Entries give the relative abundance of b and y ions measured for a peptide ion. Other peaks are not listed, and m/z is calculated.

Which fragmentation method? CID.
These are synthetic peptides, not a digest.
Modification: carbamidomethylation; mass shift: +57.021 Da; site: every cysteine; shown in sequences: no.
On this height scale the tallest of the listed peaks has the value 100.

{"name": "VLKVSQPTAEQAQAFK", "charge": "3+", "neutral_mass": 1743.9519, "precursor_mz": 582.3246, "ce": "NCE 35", "msms": [[545.780, 100, "y10^2+"], [799.930, 67, "b15^2+"], [655.414, 60, "b6"], [892.452, 36, "y8"], [527.301, 35, "b10^2+"], [527.355, 35, "b5"], [821.415, 34, "y7"], [427.261, 32, "b8^2+"], [692.373, 32, "y6"], [564.314, 32, "y5"], [726.396, 27, "b14^2+"], [493.277, 23, "y4"], [690.878, 23, "b13^2+"], [626.848, 21, "b12^2+"], [766.907, 18, "y14^2+"], [365.218, 17, "y3"], [462.779, 15, "b9^2+"], [294.181, 14, "y2"], [446.730, 13, "y8^2+"], [440.323, 8, "b4"], [411.211, 8, "y7^2+"], [702.859, 7, "y13^2+"], [924.551, 7, "b9"], [853.514, 6, "b8"], [609.809, 6, "y11^2+"], [823.449, 5, "y15^2+"], [341.255, 5, "b3"], [213.160, 5, "b2"], [653.325, 5, "y12^2+"], [328.211, 3, "b6^2+"], [1090.553, 3, "y10"], [591.330, 3, "b11^2+"], [376.737, 3, "b7^2+"], [993.500, 3, "y9"], [1053.594, 3, "b10"], [346.690, 2, "y6^2+"], [1252.690, 1, "b12"], [752.466, 1, "b7"], [171.131, 1, "b3^2+"], [183.113, 1, "y3^2+"], [282.661, 1, "y5^2+"], [264.181, 1, "b5^2+"]]}

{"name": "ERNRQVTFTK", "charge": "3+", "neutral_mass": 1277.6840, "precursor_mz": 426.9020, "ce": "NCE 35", "msms": [[566.797, 100, "b9^2+"], [516.273, 53, "b8^2+"], [400.194, 16, "b3"], [147.113, 14, "y1"], [442.738, 13, "b7^2+"], [496.277, 11, "y4"], [395.229, 9, "y3"], [497.277, 8, "y8^2+"], [278.651, 7, "b4^2+"], [392.215, 6, "b6^2+"], [595.345, 4, "y5"], [248.160, 4, "y2"], [342.680, 4, "b5^2+"], [556.295, 3, "b4"], [286.151, 2, "b2"], [440.256, 2, "y7^2+"], [723.404, 2, "y6"], [298.176, 2, "y5^2+"], [684.354, 1, "b5"], [884.470, 1, "b7"], [198.118, 1, "y3^2+"], [783.422, 1, "b6"]]}

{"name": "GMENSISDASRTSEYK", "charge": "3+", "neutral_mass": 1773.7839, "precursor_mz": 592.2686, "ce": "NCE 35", "msms": [[793.868, 100, "y14^2+"], [729.347, 34, "y13^2+"], [572.267, 23, "y10^2+"], [672.326, 13, "y12^2+"], [628.810, 8, "y11^2+"], [189.069, 5, "b2"], [528.751, 4, "y9^2+"], [310.176, 3, "y2"], [432.155, 3, "b4"], [318.112, 3, "b3"], [519.187, 3, "b5"], [471.238, 2, "y8^2+"], [733.315, 2, "b14^2+"], [632.271, 1, "b6"], [435.719, 1, "y7^2+"], [526.251, 1, "y4"], [719.303, 1, "b7"], [392.203, 1, "y6^2+"], [627.298, 1, "y5"], [625.278, 1, "b12^2+"], [814.846, 1, "b15^2+"], [834.330, 1, "b8"], [941.469, 1, "y8"], [783.400, 1, "y6"], [439.219, 1, "y3"], [870.432, 1, "y7"], [859.388, 1, "y15^2+"], [314.153, 1, "y5^2+"], [905.367, 1, "b9"], [992.399, 1, "b10"], [1056.496, 1, "y9"], [668.794, 1, "b13^2+"], [1148.500, 1, "b11"], [263.629, 1, "y4^2+"], [220.113, 1, "y3^2+"], [1249.548, 1, "b12"], [1256.612, 1, "y11"]]}

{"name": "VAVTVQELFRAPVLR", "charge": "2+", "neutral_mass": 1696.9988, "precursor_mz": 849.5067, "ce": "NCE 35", "msms": [[840.483, 100, "b8"], [714.920, 21, "y12^2+"], [555.361, 16, "y5"], [1523.894, 14, "b14"], [1143.652, 12, "b10"], [764.454, 12, "y13^2+"], [727.398, 11, "b7"], [484.324, 10, "y4"], [799.972, 9, "y14^2+"], [1214.689, 8, "b11"], [705.909, 7, "b13^2+"], [486.311, 7, "y8^2+"], [572.330, 5, "b10^2+"], [664.396, 5, "y11^2+"], [762.451, 5, "b14^2+"], [1327.784, 5, "y11"], [711.462, 5, "y6"], [598.356, 4, "b6"], [1100.657, 4, "y9"], [971.615, 4, "y8"], [1410.810, 4, "b13"], [987.551, 4, "b9"], [371.229, 3, "b4"], [656.375, 3, "b12^2+"], [607.848, 3, "b11^2+"], [288.203, 3, "y2"], [1311.742, 2, "b12"], [470.297, 2, "b5"], [1228.716, 2, "y10"], [858.531, 2, "y7"], [387.271, 2, "y3"], [270.181, 1, "b3"], [1428.832, 1, "y12"]]}

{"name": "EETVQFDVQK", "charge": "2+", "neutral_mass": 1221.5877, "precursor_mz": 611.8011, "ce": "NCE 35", "msms": [[764.394, 100, "y6"], [636.335, 63, "y5"], [489.267, 37, "y4"], [964.510, 16, "y8"], [863.462, 10, "y7"], [482.759, 9, "y8^2+"], [374.240, 6, "y3"], [587.267, 5, "b5"], [1076.490, 5, "b9"], [275.171, 4, "y2"], [459.209, 4, "b4"], [734.336, 3, "b6"], [259.092, 3, "b2"], [849.362, 3, "b7"], [360.140, 2, "b3"], [948.431, 2, "b8"], [432.235, 2, "y7^2+"], [382.701, 2, "y6^2+"], [547.280, 1, "y9^2+"]]}